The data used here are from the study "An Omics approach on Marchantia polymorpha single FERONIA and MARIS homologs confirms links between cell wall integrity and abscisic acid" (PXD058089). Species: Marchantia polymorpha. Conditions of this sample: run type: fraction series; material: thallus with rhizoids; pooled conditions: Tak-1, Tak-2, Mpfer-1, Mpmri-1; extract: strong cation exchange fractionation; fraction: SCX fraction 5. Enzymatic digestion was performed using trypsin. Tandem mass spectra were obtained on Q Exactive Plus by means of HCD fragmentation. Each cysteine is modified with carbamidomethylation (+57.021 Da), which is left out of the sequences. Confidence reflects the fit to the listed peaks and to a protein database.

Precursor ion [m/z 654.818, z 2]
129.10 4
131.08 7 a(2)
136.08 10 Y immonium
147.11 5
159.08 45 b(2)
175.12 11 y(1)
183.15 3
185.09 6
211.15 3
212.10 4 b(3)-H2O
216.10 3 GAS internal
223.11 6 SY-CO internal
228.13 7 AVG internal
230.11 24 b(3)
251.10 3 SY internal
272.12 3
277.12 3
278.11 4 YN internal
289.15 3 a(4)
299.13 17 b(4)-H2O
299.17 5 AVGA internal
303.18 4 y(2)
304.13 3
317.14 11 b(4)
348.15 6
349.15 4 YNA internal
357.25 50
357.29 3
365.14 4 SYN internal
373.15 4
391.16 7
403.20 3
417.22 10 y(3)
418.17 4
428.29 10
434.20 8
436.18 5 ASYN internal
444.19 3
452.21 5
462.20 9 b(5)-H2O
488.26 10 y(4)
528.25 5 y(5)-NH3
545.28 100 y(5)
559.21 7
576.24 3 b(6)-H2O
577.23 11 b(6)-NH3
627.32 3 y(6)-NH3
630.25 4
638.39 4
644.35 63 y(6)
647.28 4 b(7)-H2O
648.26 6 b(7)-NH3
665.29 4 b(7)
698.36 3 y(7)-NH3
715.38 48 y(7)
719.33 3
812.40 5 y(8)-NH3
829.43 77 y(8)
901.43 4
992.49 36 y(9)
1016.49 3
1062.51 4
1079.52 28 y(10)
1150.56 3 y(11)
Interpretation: TGASYNAVGANQR
Confidence: 99%
Other contenders: -
Mods: none
Chemical formula: C53H85N19O20
Cleavages seen: 11 of 12
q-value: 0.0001
Neutral mass: 1307.621 Da
Order not shown by the fragments: T1-G2